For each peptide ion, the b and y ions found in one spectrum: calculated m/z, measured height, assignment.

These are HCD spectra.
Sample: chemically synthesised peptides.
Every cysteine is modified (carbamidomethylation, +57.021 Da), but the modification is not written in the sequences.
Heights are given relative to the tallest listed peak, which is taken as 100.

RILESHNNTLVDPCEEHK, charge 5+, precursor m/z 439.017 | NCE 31
BEGIN PEAKS
1013.436/1 = y8
914.367/7 = y7
850.453/1 = b7
799.340/40 = y6
736.410/11 = b6
702.288/21 = y5
599.351/11 = b5
589.817/2 = b10++
563.763/1 = y9++
542.257/8 = y4
533.275/26 = b9++
512.319/11 = b4
507.221/7 = y8++
497.263/1 = b13+++
482.752/61 = b8++
457.687/16 = y7++
425.730/40 = b7++
413.214/4 = y3
400.174/100 = y6++
383.277/18 = b3
376.178/1 = y9+++
368.709/16 = b6++
355.853/3 = b9+++
351.647/3 = y5++
284.172/12 = y2
270.192/29 = b2
256.663/1 = b4++
147.113/11 = y1
END PEAKS

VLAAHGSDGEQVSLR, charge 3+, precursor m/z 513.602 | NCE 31
BEGIN PEAKS
1184.565/2 = y11
1065.496/15 = b11
1047.506/40 = y10
990.485/9 = y9
937.437/30 = b10
903.453/4 = y8
808.395/17 = b9
788.426/13 = y7
751.373/8 = b8
731.405/3 = y6
720.365/59 = y14++
663.823/100 = y13++
628.305/11 = y12++
602.362/49 = y5
592.786/69 = y11++
549.314/2 = b6
533.252/5 = b11++
492.293/4 = b5
474.303/73 = y4
469.222/8 = b10++
375.235/74 = y3
301.685/2 = y5++
288.203/8 = y2
284.197/2 = b3
237.655/2 = y4++
213.160/28 = b2
175.119/19 = y1
END PEAKS

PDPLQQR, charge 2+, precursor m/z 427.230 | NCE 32
BEGIN PEAKS
756.400/12 = y6
641.373/100 = y5
544.320/17 = y4
431.236/17 = y3
423.224/1 = b4
378.704/1 = y6++
321.190/31 = y5++
310.140/1 = b3
303.178/4 = y2
272.664/1 = y4++
213.087/22 = b2
175.119/5 = y1
END PEAKS

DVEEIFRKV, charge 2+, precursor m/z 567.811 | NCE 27
BEGIN PEAKS
1017.536/5 = b8
920.520/100 = y7
889.441/12 = b7
791.477/62 = y6
662.435/50 = y5
586.272/7 = b5
549.351/53 = y4
510.298/18 = y8++
509.272/3 = b8++
473.188/36 = b4
460.764/80 = y7++
402.282/13 = y3
396.242/5 = y6++
344.145/24 = b3
246.181/7 = y2
215.103/56 = b2
118.086/2 = y1
END PEAKS